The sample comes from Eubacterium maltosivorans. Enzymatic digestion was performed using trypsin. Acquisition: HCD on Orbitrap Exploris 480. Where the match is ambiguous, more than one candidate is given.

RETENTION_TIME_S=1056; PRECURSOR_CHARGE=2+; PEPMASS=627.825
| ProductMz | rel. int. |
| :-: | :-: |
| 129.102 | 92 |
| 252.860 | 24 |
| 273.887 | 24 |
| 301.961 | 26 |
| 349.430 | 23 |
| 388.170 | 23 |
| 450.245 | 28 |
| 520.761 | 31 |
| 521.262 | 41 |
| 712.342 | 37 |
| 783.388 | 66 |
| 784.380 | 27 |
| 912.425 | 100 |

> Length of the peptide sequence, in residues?
It has 11 residues.

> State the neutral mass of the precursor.
Take the m/z, subtract 1.00728, multiply what remains by 2, and you get 1253.635 Da.

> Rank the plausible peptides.
LTKEAFDAGFR
Confidence: 0.99
Also possible: none

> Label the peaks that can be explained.
- 450.25: y4+
- 520.76: y9++
- 712.34: y6+
- 783.39: y7+
- 912.43: y8+

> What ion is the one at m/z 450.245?
The ion at m/z 450.245 is y4+, corresponding to the last 4 residues (AGFR), charge 1+.

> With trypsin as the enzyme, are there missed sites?
1; cleavage was missed after K3.

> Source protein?
CO-methylating acetyl-CoA synthase (cdhC, A0A4P9CC37), residues 415 to 425.

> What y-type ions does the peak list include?
y4, y6, y7, y8 and y9.